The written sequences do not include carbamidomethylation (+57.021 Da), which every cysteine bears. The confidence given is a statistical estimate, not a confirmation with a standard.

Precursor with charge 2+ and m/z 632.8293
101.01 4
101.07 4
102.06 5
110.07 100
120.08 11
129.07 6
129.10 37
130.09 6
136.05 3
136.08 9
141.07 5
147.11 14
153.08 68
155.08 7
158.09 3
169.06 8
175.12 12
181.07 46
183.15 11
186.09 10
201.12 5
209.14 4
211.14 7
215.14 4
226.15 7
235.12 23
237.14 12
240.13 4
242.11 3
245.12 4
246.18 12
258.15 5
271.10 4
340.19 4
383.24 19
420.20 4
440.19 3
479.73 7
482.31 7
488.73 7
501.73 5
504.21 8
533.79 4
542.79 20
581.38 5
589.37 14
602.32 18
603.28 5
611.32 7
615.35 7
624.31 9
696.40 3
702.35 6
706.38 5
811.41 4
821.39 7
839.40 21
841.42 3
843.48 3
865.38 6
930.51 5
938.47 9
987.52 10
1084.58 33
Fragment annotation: 110.07 = immonium H | 120.08 = immonium F | 129.10 = y1-H2O | 130.09 = y1-NH3 | 147.11 = y1 | 153.08 = a1 | 155.08 = int. PG | 181.07 = b1 | 209.14 = int. VH-CO | 237.14 = int. VH | 242.11 = int. PGS | 246.18 = y2 | 383.24 = y3 | 482.31 = y4 | 504.21 = int. PGSFD | 533.79 = y10-H2O++ | 542.79 = y10++ | 581.38 = y5 | 603.28 = int. PGSFDV | 624.31 = parent-NH3++ | 696.40 = y6 | 843.48 = y7 | 930.51 = y8 | 987.52 = y9 | 1084.58 = y10
Rank 1: (+43.01)-HPGSFDVVHVK
Estimated probability: 0.90
Alternative assignments: -
PTMs: carbamylation on the N-terminus
Formula: C57H85N17O16
Calculated monoisotopic mass: 1263.6360 Da
Error: +6.3 ppm
Share of listed intensity explained: 62%
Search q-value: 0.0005

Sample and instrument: Organism(s): Mus musculus. Sample details: strain: RAW264.7; material: macrophage cell line whole-cell lysate; time: 20 minutes; extract: anti-Gpr54 immunoprecipitation, on-bead tryptic digest. Protease used: trypsin. Fragmentation: HCD; instrument: Q Exactive.